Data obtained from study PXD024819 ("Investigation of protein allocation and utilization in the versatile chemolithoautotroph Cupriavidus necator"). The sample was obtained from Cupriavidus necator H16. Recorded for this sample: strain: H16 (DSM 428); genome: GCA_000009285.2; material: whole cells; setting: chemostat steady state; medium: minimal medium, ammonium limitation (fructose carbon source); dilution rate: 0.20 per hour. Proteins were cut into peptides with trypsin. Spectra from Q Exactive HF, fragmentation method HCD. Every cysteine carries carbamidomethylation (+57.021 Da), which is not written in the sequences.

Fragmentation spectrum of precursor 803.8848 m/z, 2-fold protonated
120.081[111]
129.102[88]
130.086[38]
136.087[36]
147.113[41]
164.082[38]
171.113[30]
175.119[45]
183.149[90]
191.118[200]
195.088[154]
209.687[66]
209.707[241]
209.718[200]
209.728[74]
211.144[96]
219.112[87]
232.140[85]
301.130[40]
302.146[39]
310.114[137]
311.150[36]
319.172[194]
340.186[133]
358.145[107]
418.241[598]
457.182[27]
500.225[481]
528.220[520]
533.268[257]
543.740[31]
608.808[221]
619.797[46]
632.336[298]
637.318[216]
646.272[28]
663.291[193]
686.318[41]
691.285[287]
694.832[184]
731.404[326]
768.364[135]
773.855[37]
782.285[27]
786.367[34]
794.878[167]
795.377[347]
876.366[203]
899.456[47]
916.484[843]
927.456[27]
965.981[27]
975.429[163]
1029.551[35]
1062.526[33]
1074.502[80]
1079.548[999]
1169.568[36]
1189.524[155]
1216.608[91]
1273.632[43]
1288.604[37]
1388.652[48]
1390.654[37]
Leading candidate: AFDGHYNAVVDVSGR
How sure: 0.99
Alternative assignments: -
Modified residues: none; Calculated monoisotopic mass: 1605.7536 Da; Intensity explained: 83%; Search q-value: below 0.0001
Identified fragments:
175.119 y1
232.140 y2
319.172 y3
418.241 y4
533.268 y5
632.336 y6
731.404 y7
916.484 y9
1079.548 y10
1216.608 y11
608.808 y11^2
1273.632 y12
637.318 y12^2
1388.652 y13
694.832 y13^2
768.364 y14^2
219.112 b2
528.220 b5
691.285 b6
876.366 b8
975.429 b9
1074.502 b10
1189.524 b11
1288.604 b12
302.146 y3-NH3
899.456 y9-NH3
1062.526 y10-NH3
686.318 y13-NH3^2
191.118 a2
500.225 a5
663.291 a6
794.878 precursor-H2O^2
795.377 precursor-NH3^2
171.113 int. AV
195.088 int. GH
301.130 int. HY
310.114 int. DGH
457.182 int. FDGH
120.081 Imm-F